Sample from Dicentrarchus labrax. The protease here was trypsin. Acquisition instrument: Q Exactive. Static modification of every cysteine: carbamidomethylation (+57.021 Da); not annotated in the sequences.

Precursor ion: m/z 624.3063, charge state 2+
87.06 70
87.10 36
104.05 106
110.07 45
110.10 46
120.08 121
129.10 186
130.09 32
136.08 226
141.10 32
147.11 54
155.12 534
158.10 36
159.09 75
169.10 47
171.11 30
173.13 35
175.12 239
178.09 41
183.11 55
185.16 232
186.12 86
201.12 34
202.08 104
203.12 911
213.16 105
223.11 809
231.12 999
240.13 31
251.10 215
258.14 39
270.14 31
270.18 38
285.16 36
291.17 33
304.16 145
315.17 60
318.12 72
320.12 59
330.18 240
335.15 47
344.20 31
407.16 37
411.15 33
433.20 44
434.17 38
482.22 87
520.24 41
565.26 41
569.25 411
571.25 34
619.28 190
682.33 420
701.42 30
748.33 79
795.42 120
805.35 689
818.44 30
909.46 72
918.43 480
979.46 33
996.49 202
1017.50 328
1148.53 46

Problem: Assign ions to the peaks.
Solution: 175.12: y1 | 304.16: y2 | 433.20: y3 | 619.28: y4 | 748.33: y5 | 805.35: y6 | 918.43: y7 | 1017.50: y8 | 1148.53: y9 | 231.12: b2 | 330.18: b3 | 203.12: a2 | 171.11: int LG | 185.16: int VL-CO | 213.16: int VL | 270.18: int VLG | 344.20: int MVL | 104.05: M immonium | 159.09: W immonium

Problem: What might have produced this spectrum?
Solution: VMVLGEWEER
Certainty: very strong

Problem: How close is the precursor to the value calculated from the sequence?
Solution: Calculated m/z 624.3081 implies an error of -2.9 ppm.

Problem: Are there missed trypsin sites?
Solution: Zero.

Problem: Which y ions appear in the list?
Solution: y1, y2, y3, y4, y5, y6, y7, y8 and y9.

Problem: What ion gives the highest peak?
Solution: Assignment for m/z 231.12: b2, i.e. the first 2 residues (VM), charge 1+.